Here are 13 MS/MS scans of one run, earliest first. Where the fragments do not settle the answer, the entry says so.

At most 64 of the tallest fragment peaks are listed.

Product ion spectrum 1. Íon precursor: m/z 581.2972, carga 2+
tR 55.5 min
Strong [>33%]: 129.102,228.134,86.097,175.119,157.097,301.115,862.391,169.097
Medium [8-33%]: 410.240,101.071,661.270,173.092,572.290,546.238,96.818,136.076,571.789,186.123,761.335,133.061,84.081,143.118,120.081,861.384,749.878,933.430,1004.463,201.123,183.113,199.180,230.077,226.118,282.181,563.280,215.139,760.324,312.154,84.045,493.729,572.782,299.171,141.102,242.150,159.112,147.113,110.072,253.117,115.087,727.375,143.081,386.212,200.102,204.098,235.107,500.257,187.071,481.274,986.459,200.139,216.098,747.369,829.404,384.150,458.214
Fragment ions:
y1: 175.12
y6: 747.37
b7: 727.38
b9: 986.46
a2: 101.07
precursor-H2O++: 571.79
precursor-NH3++: 572.29
Imm-E-H2O: 84.05
Imm-L/I: 86.10
Peptide: AGREEALMQR selected as M+1
How sure: 0.25

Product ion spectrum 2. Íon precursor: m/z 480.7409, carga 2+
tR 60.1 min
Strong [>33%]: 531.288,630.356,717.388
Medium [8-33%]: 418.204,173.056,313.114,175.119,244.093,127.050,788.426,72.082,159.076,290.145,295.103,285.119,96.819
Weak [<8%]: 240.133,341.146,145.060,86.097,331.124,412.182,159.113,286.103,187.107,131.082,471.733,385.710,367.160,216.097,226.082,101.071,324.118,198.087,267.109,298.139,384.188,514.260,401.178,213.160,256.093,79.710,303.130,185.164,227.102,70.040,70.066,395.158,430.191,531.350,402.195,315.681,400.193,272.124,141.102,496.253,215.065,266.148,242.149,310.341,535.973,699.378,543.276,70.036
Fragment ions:
y1: 175.12
y2: 290.15
y3: 418.20
y4: 531.29
y4++: 266.15
y5: 630.36
y5++: 315.68
y6: 717.39
y7: 788.43
b2: 173.06
b3: 244.09
b4: 331.12
b5: 430.19
b6: 543.28
y3-H2O: 400.19
y3-NH3: 401.18
y4-NH3: 514.26
y6-H2O: 699.38
y7-H2O++: 385.71
b3-H2O: 226.08
b4-H2O: 313.11
b5-H2O: 412.18
a2: 145.06
a3: 216.10
a4: 303.13
a5: 402.20
precursor-H2O++: 471.73
AS-CO internal: 131.08
AS internal: 159.08
SV-CO internal: 159.11
VL-CO internal: 185.16
SV internal: 187.11
VL internal: 213.16
LQ internal: 242.15
Imm-V: 72.08
Imm-L/I: 86.10
Imm-Q: 101.07
Peptide: GDASVLQDR
How sure: 0.99
Elemental formula: C38H65N13O16
Backbone bonds with an ion: 7 of 8
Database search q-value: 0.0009
Termini: one end was not made by the enzyme
Order taken from the database: G1-D2

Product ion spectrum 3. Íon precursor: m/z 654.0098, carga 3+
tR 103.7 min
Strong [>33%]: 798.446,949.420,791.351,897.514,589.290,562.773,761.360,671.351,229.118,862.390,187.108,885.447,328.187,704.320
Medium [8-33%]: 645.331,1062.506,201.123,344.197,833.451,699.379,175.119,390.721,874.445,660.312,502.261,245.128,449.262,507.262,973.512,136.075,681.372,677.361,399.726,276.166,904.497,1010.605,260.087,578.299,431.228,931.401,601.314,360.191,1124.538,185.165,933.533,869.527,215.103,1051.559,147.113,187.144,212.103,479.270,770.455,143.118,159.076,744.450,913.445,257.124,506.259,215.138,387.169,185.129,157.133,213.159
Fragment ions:
y1: 175.12
y2: 276.17
y4: 502.26
y5: 589.29
y6: 704.32
y7: 791.35
y8: 862.39
y9: 949.42
y10: 1062.51
b7: 699.38
b8: 798.45
b8++: 399.73
b9: 897.51
b9++: 449.26
b10: 1010.61
b7-H2O: 681.37
b8-H2O++: 390.72
a8: 770.46
GT internal: 159.08
VL-CO internal: 185.17
TV internal: 201.12
VL internal: 213.16
Peptide: LRAEAGTVVLSASDSPETR selected as M+1
How sure: 0.99
Elemental formula: C81H139N25O31
Backbone bonds with an ion: 11 of 18
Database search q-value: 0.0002
Order taken from the database: L1-T7, P16-E17

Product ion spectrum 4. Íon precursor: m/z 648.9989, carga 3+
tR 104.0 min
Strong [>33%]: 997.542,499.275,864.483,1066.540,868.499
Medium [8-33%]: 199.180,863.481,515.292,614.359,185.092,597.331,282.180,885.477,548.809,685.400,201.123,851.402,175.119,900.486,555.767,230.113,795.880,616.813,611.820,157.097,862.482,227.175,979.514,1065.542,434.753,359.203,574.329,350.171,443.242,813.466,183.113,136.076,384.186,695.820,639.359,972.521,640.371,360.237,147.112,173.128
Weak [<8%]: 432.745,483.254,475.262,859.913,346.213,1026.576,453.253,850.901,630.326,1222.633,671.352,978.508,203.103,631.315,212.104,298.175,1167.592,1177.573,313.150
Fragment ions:
y1: 147.11
y3: 475.26
y4: 574.33
y7: 885.48
y7++: 443.24
y12++: 695.82
y14++: 795.88
y15++: 859.91
b2: 227.18
y15-H2O++: 850.90
y15-NH3++: 851.40
a2: 199.18
Peptide: LLQSLC[Carbamidomethyl]SGNSPDVVD[Carbamidomethyl]RK
How sure: 0.35
Runners-up: LLQSLC[Carbamidomethyl]SGNSPDVVDRK[Carbamidomethyl] 0.20
Too few site-determining ions to place the modification firmly.

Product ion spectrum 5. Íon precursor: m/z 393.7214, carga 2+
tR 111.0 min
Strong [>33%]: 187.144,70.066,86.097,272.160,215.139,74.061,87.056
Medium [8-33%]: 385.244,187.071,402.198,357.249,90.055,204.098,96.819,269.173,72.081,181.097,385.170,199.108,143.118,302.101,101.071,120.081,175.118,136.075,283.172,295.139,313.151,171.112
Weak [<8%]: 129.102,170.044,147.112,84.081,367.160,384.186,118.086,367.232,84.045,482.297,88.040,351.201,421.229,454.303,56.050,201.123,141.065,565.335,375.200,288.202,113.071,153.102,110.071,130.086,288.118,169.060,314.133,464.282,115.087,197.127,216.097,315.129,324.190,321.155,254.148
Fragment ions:
y1: 90.06
y2: 204.10
y4: 402.20
b2: 215.14
b3: 272.16
b4: 385.24
b5: 482.30
y2-NH3: 187.07
y3-NH3: 288.12
y4-H2O: 384.19
y4-NH3: 385.17
b2-H2O: 197.13
b3-H2O: 254.15
b4-H2O: 367.23
b5-H2O: 464.28
b6-H2O: 565.34
a1: 74.06
a2: 187.14
a4: 357.25
a5: 454.30
LG-CO internal: 143.12
LG internal: 171.11
PT-H2O internal: 181.10
PT internal: 199.11
TN internal: 216.10
PTN-H2O internal: 295.14
PTN internal: 313.15
Imm-P: 70.07
Imm-L/I: 86.10
Imm-N: 87.06
Peptide: TLGLPTNA
How sure: 0.99
Elemental formula: C34H59N9O12
Backbone bonds with an ion: 6 of 7
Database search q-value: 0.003
Termini: one end was not made by the enzyme
Order taken from the database: T1-L2

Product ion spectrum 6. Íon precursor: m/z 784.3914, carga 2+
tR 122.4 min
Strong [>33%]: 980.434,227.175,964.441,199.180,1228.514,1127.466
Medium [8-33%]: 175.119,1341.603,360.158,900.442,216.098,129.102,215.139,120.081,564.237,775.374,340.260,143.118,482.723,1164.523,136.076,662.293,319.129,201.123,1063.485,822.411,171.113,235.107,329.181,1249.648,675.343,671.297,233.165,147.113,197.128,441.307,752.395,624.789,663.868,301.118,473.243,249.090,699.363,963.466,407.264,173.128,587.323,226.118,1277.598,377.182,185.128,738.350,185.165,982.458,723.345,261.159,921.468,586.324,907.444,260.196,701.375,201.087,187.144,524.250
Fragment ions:
y1: 175.12
y6: 738.35
y8: 964.44
y8++: 482.72
y9: 1127.47
y9++: 564.24
y10: 1228.51
y11: 1341.60
y11++: 671.30
b2: 227.18
b3: 340.26
b4: 441.31
y8-CH4SO: 900.44
y10-CH4SO: 1164.52
y11-CH4SO: 1277.60
y11-H2O++: 662.29
b5-H2O: 586.32
a2: 199.18
precursor-H2O++: 775.37
SI-CO internal: 173.13
LT-CO internal: 187.14
LT-H2O internal: 197.13
SI internal: 201.12
LT internal: 215.14
Peptide: LILTM[Dioxidation]PESM[Oxidation]SIER
How sure: 0.90
Elemental formula: C65H114N16O24S2
Backbone bonds with an ion: 6 of 12
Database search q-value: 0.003
Order taken from the database: P6-E7, S8-E12

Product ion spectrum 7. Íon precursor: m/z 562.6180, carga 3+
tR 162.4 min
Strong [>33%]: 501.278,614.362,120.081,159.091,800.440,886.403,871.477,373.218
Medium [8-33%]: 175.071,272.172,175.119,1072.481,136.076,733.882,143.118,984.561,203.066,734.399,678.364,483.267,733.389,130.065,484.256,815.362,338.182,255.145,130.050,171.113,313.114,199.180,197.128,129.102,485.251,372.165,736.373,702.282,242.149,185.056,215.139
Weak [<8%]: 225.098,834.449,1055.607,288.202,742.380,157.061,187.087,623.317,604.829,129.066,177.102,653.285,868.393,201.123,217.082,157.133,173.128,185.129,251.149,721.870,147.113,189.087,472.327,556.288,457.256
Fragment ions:
y1: 175.12
y2: 272.17
y3: 373.22
y4: 501.28
y5: 614.36
y6: 800.44
y7: 871.48
y8: 984.56
y10++: 604.83
y11++: 678.36
b2: 203.07
b6: 702.28
b7: 815.36
b8: 886.40
b9: 1072.48
y2-NH3: 255.15
y4-H2O: 483.27
y4-NH3: 484.26
y12-H2O++: 733.39
y12-NH3++: 733.88
b2-H2O: 185.06
b3-H2O: 313.11
b8-H2O: 868.39
a2: 175.07
LA-CO internal: 157.13
LA internal: 185.13
SH internal: 225.10
IQ internal: 242.15
HL internal: 251.15
SHL internal: 338.18
FSH internal: 372.17
FSHL internal: 485.25
Imm-F: 120.08
Imm-W: 159.09
Peptide: DSQFSHLAWIQTPR
How sure: 0.99
Elemental formula: C76H112N22O22
Backbone bonds with an ion: 11 of 13
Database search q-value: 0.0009
Termini: one end was not made by the enzyme
Order taken from the database: D1-S2, S5-H6

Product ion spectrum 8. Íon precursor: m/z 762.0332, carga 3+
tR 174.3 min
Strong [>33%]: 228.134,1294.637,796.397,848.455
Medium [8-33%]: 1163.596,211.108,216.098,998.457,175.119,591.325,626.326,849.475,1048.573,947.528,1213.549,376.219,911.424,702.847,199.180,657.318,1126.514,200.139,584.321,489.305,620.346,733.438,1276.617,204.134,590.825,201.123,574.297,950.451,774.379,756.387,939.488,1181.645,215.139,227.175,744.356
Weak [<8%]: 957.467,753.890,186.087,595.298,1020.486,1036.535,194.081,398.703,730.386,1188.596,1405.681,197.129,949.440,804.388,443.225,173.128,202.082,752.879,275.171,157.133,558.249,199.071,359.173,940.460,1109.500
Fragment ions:
y1: 175.12
y4: 584.32
y6: 796.40
y6++: 398.70
y7: 911.42
y8: 998.46
y9: 1126.51
y10: 1213.55
b2: 216.10
b4: 443.23
b5: 558.25
b6: 657.32
b7: 756.39
b9: 957.47
b2-NH3: 199.07
Peptide: SQNLDVVSNLSQSDPDYFVR selected as M+1
How sure: 0.98
Elemental formula: C98H151N27O36
Backbone bonds with an ion: 13 of 19
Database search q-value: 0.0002
Order taken from the database: S1-Q2, N3-L4, S8-N9, P15-D16, Y17-V19

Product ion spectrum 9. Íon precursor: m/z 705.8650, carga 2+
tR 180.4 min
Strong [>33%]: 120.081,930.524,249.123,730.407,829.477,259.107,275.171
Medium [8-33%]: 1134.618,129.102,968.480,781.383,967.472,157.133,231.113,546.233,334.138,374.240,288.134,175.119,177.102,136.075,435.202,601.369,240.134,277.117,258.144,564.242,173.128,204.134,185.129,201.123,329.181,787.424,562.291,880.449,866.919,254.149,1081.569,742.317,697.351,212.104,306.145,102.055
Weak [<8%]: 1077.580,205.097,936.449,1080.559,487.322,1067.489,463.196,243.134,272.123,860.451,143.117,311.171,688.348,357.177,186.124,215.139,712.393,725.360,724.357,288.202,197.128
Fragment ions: none made
Peptide: unknown

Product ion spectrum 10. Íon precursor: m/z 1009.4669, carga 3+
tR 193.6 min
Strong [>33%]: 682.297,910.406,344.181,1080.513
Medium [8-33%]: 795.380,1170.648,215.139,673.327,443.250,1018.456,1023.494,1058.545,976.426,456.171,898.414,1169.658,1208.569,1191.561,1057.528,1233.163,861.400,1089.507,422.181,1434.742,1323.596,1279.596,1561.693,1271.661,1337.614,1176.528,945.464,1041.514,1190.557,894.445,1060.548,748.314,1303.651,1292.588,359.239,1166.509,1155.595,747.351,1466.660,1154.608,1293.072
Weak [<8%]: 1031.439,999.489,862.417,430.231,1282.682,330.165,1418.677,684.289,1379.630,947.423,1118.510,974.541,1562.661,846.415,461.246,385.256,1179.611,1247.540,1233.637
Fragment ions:
y3: 422.18
y5: 682.30
y6: 795.38
y7: 910.41
y8: 1023.49
y9: 1080.51
y10: 1208.57
y11: 1337.61
y12: 1466.66
y22++: 1292.59
b2: 215.14
b3: 344.18
b4: 443.25
b10: 1190.56
b11: 1303.65
b12: 1418.68
P[Oxidation]DDQYI internal: 748.31
b10 M+1: 1191.56
Peptide: TIEVP[Oxidation]DDQYILDAAEEQGIDLPYSC[Carbamidomethyl]R
How sure: 0.30

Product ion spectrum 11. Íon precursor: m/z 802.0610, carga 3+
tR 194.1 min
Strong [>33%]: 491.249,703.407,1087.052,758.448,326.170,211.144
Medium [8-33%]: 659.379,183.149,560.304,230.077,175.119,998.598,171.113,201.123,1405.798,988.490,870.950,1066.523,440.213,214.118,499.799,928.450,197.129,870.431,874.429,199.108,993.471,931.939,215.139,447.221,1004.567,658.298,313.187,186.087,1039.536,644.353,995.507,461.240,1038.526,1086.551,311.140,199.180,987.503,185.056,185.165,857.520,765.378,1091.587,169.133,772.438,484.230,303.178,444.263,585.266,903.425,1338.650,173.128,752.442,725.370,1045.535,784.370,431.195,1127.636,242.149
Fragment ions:
y1: 175.12
y2: 303.18
y9: 1004.57
y10: 1091.59
y12: 1338.65
y18++: 987.50
b1: 171.11
b3: 431.20
b9: 1066.52
a9: 1038.53
a9 M+1: 1039.54
Peptide: [Carbamidomethyl]-LMEPQVDPVSC[Carbamidomethyl]SGFAEAIIQR
How sure: 0.35

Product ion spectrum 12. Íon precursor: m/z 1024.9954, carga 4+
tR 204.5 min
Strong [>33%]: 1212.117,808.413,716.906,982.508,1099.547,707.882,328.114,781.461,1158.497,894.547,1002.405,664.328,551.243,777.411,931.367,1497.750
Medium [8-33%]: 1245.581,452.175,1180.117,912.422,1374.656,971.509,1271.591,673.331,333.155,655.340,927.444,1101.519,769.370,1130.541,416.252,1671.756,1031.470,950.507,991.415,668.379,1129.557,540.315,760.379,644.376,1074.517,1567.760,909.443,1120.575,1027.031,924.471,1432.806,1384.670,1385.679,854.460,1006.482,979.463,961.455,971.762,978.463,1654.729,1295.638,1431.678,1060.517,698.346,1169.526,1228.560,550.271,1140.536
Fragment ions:
y11++: 668.38
y12: 1432.81
y12++: 716.91
y17++: 982.51
y17+++: 655.34
y19++: 1099.55
y21++: 1212.12
y21+++: 808.41
y37++++: 1006.48
b7: 698.35
b10: 927.44
b11: 1074.52
b13: 1245.58
b17: 1671.76
y17-CH4SO++: 950.51
y21-CH4SO++: 1180.12
b10-H2O: 909.44
b13-NH3: 1228.56
b17-NH3: 1654.73
PDD internal: 328.11
Peptide: ALEGAQQASAFGNPDDVPQFSPM[Oxidation]ATDPLPQLDRPLMPR selected as M+3
How sure: 0.60
Runners-up: ALEGAQQASAFGN[Deamidated]PDDVPQFSPM[Oxidation]ATDPLPQLDRPLMPR selected as M+2 0.25
Deamidation and a 13C precursor both add about 1 Da.

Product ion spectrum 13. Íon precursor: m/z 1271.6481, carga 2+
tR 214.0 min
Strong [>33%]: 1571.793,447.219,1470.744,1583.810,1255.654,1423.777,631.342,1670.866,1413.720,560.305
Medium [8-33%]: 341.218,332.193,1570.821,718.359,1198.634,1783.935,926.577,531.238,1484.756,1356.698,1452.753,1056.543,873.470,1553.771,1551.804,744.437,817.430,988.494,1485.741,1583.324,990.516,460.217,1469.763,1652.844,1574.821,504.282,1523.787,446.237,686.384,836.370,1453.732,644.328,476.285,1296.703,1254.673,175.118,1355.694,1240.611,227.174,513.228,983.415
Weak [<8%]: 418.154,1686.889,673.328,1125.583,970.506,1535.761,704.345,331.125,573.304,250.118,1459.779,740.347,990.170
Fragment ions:
y1: 175.12
y12: 1413.72
y13: 1484.76
y14: 1571.79
y15: 1670.87
y16: 1783.94
y14-H2O: 1553.77
y15-H2O: 1652.84
QLV internal: 341.22
Peptide: EIN[Deamidated]GVDQLVSADLDATQQEPKLR selected as M+2
How sure: 0.60

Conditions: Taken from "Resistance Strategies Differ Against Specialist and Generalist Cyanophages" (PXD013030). The sample: organism: Synechococcus; treatment: cyanophage infection. The proteins were cleaved with trypsin. Mass spectrometer Q Exactive, fragmentation HCD.